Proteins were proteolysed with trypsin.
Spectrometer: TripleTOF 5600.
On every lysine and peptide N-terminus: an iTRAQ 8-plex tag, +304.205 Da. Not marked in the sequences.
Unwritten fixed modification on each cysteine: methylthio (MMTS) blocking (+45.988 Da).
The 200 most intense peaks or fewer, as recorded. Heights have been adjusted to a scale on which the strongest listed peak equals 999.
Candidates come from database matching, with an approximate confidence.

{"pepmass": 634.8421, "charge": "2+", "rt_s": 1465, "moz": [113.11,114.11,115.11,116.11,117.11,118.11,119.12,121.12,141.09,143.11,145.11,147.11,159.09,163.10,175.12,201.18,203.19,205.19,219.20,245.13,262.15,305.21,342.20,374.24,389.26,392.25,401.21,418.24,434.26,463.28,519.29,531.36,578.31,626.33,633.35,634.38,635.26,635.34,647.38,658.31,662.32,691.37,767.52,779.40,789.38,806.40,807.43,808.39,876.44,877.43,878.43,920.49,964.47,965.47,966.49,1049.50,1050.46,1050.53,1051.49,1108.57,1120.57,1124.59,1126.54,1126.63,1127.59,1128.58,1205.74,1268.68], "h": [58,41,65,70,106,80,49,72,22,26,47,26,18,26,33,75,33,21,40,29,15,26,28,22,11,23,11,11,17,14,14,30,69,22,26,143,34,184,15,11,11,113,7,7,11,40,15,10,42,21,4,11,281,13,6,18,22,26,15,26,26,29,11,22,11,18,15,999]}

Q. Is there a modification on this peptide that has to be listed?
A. None to report.

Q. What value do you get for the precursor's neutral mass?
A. Multiplying (m/z − 1.00728) by 2 gives a neutral mass of 1267.670 Da.

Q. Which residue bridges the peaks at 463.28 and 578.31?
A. The separation is 115.03, consistent with aspartate (D) at residue mass 115.03.

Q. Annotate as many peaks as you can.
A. [(1268.68, "p"), (691.37, "y6"), (117.11, "tag reporter"), (118.11, "tag reporter"), (121.12, "tag reporter"), (116.11, "tag reporter"), (578.31, "b3"), (115.11, "tag reporter"), (113.11, "tag reporter"), (119.12, "tag reporter"), (876.44, "b6-H2O"), (114.11, "tag reporter"), (806.40, "y7"), (175.12, "y1"), (245.13, "y2-NH3"), (305.21, "tag ion"), (392.25, "b1"), (626.33, "p-NH3++"), (877.43, "b6-H2O iso1"), (807.43, "b5"), (262.15, "y2"), (463.28, "b2"), (789.38, "y7-NH3"), (878.43, "b6-H2O iso2")]

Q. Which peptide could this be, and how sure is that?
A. SADTQSISR, firm

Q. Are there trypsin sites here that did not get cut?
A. None were missed.

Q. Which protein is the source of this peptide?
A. Glycerol-3-phosphate dehydrogenase, mitochondrial (GPD2, P43304), residues 410 to 418.